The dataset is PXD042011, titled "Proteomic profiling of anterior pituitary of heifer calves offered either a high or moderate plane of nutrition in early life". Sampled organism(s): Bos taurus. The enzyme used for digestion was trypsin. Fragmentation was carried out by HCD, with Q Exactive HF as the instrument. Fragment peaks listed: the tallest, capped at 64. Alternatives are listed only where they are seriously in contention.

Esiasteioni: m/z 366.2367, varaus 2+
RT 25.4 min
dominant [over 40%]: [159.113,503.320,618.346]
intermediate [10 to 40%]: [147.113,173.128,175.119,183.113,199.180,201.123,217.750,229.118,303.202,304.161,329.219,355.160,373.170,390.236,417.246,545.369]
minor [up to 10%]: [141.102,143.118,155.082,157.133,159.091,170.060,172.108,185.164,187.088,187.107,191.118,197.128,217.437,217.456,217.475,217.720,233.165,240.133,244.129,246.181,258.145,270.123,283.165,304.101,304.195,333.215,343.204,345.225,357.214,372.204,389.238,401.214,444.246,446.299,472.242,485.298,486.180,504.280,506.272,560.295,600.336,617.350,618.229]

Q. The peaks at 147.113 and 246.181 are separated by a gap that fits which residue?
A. The gap amounts to 99.068; the matching residue is valine (V) at residue mass 99.068.

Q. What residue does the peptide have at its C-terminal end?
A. Lysine [K].

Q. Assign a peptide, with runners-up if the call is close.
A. SVVISVK
Estimated probability: 0.95

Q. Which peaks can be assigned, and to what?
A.
- a(2), 159.113
- y(1), 147.113
- y(5), 545.369
- y(2), 246.181
- b(2), 187.107
- y(3), 333.215
- y(4), 446.299

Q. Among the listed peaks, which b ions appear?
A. b2.

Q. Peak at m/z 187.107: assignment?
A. It is b(2) at m/z 187.107: the first 2 residues (SV), charge 1+.